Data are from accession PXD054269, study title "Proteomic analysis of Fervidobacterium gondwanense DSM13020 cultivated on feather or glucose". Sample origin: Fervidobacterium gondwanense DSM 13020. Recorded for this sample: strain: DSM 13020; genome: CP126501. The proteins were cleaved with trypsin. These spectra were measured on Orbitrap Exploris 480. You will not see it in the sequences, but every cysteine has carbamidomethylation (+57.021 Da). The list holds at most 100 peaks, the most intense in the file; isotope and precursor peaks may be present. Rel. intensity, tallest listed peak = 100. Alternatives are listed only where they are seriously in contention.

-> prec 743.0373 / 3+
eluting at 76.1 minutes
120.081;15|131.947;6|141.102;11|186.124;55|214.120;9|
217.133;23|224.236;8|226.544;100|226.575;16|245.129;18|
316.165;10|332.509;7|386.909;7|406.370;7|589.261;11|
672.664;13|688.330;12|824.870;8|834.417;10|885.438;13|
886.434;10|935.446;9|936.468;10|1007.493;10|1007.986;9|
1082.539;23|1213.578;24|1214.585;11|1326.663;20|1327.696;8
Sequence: NVPFAGTDVIMFTTAKEEEK
Match probability: 0.90
Modified residues: none | Chemical formula: C99H155N23O33S | Calculated monoisotopic mass: 2226.0878 Da | Matched intensity: 45% | Bonds covered: 6 of 19 | Protein: Carbohydrate ABC transporter substrate-binding protein, CUT1 family (SAMN02745226_01350, A0A1M7SYG6) | Location: 292-311 | Protein's organism: Fervidobacterium gondwanense | Order not fixed by the main ion series: N1-V2, P3-F4, A5-V9, F12-T13, T14-K20
Matched peaks: imm(F) 120.081, a2 186.124, b2 214.120, internal-PFA 316.165, internal-PFAGTD 589.261, y7 834.417, y16++ 885.438, y18++ 1007.493, y18++ 13C 1007.986, y9 1082.539, y10 1213.578, y10 13C 1214.585, y11 1326.663